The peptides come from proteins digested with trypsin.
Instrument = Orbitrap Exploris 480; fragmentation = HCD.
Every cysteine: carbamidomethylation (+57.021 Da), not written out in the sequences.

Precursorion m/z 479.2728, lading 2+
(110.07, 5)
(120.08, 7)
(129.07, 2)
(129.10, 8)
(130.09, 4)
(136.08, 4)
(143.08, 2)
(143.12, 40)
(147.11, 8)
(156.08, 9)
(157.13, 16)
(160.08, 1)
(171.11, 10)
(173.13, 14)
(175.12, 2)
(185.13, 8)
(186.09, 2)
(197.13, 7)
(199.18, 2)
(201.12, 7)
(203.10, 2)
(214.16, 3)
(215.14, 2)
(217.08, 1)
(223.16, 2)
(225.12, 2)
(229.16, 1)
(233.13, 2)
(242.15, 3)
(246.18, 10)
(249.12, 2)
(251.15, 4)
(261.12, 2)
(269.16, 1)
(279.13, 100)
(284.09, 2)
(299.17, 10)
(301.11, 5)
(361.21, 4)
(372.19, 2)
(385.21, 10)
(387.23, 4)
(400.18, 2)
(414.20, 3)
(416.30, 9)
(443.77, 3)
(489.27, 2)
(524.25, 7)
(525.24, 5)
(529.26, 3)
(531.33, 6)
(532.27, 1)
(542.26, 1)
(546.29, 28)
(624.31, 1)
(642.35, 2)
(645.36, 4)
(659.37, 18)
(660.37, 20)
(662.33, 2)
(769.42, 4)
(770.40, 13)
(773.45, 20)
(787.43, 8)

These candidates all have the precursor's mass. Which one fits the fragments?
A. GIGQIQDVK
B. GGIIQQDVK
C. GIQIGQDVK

Candidate C. The matched b and y ions number 6 for A, 4 for B and 9 for C.

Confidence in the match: firm
Fragment assignments:
129.10 y1-H2O
130.09 y1-NH3
143.12 a2
147.11 y1
171.11 b2
229.16 y2-NH3
246.18 y2
299.17 b3
301.11 GQD internal
361.21 y3
385.21 y7-H2O 2+
400.18 GQDV internal
414.20 IGQD internal
489.27 y4
529.26 y5-NH3
546.29 y5
642.35 y6-NH3
659.37 y6
769.42 y7-H2O
770.40 y7-NH3
787.43 y7